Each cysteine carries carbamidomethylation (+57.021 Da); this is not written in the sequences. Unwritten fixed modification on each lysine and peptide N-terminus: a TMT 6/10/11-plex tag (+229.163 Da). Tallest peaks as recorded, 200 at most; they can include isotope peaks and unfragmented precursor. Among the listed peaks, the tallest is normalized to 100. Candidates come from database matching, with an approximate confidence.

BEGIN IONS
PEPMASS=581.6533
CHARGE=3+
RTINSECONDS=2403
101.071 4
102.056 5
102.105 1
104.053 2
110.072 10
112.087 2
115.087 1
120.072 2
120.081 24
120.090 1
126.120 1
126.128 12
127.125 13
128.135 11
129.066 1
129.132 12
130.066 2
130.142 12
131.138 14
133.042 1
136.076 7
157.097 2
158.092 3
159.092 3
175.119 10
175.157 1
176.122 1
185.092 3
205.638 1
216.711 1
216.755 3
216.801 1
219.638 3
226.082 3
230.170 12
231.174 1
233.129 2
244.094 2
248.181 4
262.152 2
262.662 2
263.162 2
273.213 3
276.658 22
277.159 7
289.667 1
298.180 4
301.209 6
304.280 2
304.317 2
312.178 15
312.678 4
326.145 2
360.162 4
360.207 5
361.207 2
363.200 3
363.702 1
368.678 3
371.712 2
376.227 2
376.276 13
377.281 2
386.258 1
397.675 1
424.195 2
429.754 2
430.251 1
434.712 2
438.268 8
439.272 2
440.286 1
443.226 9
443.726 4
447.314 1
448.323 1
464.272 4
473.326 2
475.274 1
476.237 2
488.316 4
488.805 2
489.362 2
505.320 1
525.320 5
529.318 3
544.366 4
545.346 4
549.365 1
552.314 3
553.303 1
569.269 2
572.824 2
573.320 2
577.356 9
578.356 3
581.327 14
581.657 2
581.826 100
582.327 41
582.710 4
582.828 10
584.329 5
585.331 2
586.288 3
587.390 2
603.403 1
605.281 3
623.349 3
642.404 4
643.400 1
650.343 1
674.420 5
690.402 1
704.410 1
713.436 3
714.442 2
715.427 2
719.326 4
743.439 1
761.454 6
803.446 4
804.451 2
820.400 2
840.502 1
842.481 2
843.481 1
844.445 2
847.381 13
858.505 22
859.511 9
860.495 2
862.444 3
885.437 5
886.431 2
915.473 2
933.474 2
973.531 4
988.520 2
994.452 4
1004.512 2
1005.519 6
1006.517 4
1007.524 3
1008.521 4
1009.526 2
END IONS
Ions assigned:
y1 175.119
y2 262.152
y4 488.316
y5 587.390
y6 674.420
y7 761.454
y8 858.505
y8++ 429.754
y9 973.531
b1 301.209
b2 438.268
b2++ 219.638
b3 552.314
b3++ 276.658
b4 623.349
b4++ 312.178
b6 885.437
b6++ 443.226
y1-NH3 158.092
y7-H2O 743.439
y8-H2O 840.502
b6-NH3++ 434.712
a1 273.213
p+++ 581.657
int. PS-CO 157.097
int. PS 185.092
Imm-H 110.072
Imm-R-NH3 112.087
Imm-F 120.081
cleaved tag 230.170
tag reporter 126.120
tag reporter 126.128
tag reporter 127.125
tag reporter 128.135
tag reporter 129.132
tag reporter 130.142
tag reporter 131.138
y1 isotope 176.122
cleaved tag isotope 231.174
b3++ isotope 277.159
b4++ isotope 312.678
b2 isotope 439.272
b6++ isotope 443.726
y8 isotope 859.511
Proposed peptide: AHNAFDPSSVLLSR
Estimated confidence: 99%
Other candidates: -
PTMs: only the fixed ones | Elemental formula: C74[13C]4H124N21[15N]O23 | Explained intensity: 41% | Protein: Lysosomal Pro-X carboxypeptidase (Prcp, D4AA31) | Species: Rattus norvegicus | Residues whose order the peaks leave open: none

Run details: The sample originates from Rattus norvegicus. Experimental condition: material: adenohypophysis; multiplexed conditions: negative control and GnRH (gonadorelin) treated. The peptides come from proteins digested with trypsin. Acquired on Q Exactive HF with HCD.